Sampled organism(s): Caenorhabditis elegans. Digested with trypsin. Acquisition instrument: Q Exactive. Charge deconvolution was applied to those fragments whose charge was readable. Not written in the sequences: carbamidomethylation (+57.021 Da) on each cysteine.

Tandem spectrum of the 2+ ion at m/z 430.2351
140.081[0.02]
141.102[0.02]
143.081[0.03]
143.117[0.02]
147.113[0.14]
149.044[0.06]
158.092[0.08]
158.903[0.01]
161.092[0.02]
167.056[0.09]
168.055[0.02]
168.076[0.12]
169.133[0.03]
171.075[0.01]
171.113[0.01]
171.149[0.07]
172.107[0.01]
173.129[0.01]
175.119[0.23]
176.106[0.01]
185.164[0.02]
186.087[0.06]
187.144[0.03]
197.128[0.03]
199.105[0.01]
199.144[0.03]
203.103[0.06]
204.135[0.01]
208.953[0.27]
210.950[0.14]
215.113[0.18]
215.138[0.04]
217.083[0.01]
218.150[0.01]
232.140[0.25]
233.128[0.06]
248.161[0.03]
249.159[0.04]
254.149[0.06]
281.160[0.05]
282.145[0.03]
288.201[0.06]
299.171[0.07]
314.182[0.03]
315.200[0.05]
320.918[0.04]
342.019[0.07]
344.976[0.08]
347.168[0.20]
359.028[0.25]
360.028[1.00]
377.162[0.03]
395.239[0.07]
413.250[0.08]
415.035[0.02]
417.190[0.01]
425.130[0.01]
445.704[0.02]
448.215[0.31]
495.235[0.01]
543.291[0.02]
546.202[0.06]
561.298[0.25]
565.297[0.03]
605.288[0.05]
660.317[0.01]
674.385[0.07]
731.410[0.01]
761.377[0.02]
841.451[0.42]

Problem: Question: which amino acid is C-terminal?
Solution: R, arginine.

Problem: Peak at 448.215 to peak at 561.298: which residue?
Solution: It works out to 113.083, which fits leucine or isoleucine (L/I) (residue mass 113.084).

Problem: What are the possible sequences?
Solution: {"QGILTN[+0.9840]GR": "near certain"}

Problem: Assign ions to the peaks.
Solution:
175.119 → y1+
232.140 → y2+
347.168 → y3+
448.215 → y4+
561.298 → y5+
674.385 → y6+
731.410 → y7+
186.087 → b2+
299.171 → b3+
215.113 → y2-NH3+
543.291 → y5-H2O+
168.076 → b2-H2O+
281.160 → b3-H2O+
282.145 → b3-NH3+
158.092 → a2+